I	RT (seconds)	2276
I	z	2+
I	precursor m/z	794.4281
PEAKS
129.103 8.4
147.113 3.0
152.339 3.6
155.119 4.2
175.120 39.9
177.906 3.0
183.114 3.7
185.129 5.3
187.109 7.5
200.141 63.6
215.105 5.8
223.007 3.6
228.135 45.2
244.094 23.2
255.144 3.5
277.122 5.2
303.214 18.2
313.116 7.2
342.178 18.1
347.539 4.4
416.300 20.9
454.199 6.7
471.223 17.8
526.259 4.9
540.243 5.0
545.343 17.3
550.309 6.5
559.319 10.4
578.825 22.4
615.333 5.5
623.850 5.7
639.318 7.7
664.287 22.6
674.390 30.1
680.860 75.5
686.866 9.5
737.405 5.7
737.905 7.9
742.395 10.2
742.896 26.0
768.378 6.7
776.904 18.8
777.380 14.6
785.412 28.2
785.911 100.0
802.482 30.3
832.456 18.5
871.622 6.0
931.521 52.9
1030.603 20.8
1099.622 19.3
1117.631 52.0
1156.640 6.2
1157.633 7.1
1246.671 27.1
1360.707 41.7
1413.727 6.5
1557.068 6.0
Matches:
- NLNESVEKEELKR	99%
PTMs: none
Elemental formula: C66H114N20O25
Calculated monoisotopic mass: 1586.8264 Da
Precursor mass error: +9.6 ppm
Explained intensity: 77%
Organism: Homo sapiens
Neutral mass: 1586.842 Da
Order not fixed by the main ion series: none
Fragment annotation:
mz,ion
785.911,prec-NH3(2+)
680.860,y11(2+)
200.141,a2
931.521,y7
1117.631,y9
228.135,b2
1360.707,y11
175.120,y1
802.482,y6
674.390,y5
785.412,prec-H2O(2+)
1246.671,y10
244.094,int. NE
416.300,y3
1030.603,y8
1099.622,y9-H2O
303.214,y2
342.178,b3
471.223,b4
545.343,y4
559.319,y9(2+)
737.905,y12(2+) iso1
639.318,b6-H2O
187.109,int. SV
454.199,b4-NH3
1413.727,b12
550.309,y9-H2O(2+)
737.405,y12(2+)
623.850,y10(2+)
615.333,y10-NH3(2+)
540.243,b5-H2O

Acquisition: Derived from Homo sapiens. MS/MS fragmentation: HCD.